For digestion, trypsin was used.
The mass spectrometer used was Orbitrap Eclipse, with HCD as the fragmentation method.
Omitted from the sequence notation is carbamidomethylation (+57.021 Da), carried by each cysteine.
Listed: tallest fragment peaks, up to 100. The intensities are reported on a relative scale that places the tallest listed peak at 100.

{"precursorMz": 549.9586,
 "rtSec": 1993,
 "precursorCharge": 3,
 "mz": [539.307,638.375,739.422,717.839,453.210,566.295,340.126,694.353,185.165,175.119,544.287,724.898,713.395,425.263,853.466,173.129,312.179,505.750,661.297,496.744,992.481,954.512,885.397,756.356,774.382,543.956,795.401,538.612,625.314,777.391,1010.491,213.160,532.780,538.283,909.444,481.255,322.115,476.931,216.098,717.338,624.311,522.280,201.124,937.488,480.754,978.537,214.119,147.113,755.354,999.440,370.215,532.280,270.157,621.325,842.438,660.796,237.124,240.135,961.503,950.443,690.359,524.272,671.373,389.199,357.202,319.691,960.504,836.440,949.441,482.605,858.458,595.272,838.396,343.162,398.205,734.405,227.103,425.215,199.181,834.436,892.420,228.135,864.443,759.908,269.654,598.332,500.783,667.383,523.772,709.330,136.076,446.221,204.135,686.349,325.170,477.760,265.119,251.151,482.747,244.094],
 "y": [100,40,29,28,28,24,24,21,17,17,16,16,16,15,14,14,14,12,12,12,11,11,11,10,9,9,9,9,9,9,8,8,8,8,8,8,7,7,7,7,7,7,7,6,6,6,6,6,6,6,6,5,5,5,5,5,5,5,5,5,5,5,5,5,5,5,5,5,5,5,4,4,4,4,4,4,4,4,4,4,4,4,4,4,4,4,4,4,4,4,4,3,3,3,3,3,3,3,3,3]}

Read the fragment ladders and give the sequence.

At charge 3+, a precursor m/z of 549.9586 gives a neutral mass of 1646.854 Da.

y series, reading in from the C-terminus, initial value water plus a proton (19.018):
y1 175.119: +156.101 = R
y2 312.179: +137.060 = H
y3 425.263: +113.084 = L/I
y4 539.307: +114.044 = N
y5 638.375: +99.068 = V
y6 739.422: +101.047 = T
y7 853.466: +114.044 = N
y8 954.512: +101.046 = T
The last y ion falls 693.35 short of MH+, which corresponds to residues left unassigned

b-ion ladder, read starting at the N-terminus, from a single proton (1.007):
b? 340.126: +339.119 = residues left unassigned
b? 453.210: +113.084 = L/I
b? 566.295: +113.085 = L/I
b? 694.353: +128.058 = Q
b? 795.401: +101.048 = T
b? 909.444: +114.043 = N
b? 1010.491: +101.047 = T

From these steps alone: <gap 339.119>LLQTNTVNLHR. L is written for L/I.

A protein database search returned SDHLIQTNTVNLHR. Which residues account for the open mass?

The gap of 339.119 is SDH, calculated 339.118.
Peptide mass: 1646.849 Da (calculated).

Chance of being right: 0.99
Assignments: 539.307 y4, 638.375 y5, 739.422 y6, 453.210 b4, 566.295 b5, 340.126 b3, 694.353 b6, 175.119 y1, 544.287 parent-NH3^3, 425.263 y3, 853.466 y7, 173.129 internal TV-CO, 312.179 y2, 505.750 b9^2, 496.744 b9-H2O^2, 992.481 b9-H2O, 954.512 y8, 543.956 parent-H2O^3, 795.401 b7, 777.391 b7-H2O, 1010.491 b9, 532.780 y9-H2O^2, 909.444 b8, 322.115 b3-H2O, 216.098 internal TN, 522.280 y4-NH3, 201.124 internal TV, 937.488 y8-NH3, 214.119 internal VN, 370.215 y6^2, 270.157 y4^2, 389.199 b7-H2O^2, 319.691 y5^2, 836.440 y7-NH3, 482.605 y12^3, 398.205 b7^2, 425.215 a4, 892.420 b8-NH3, 228.135 internal NL, 598.332 y10^2, 446.221 b8-H2O^2, 477.760 y8^2, 251.151 internal HL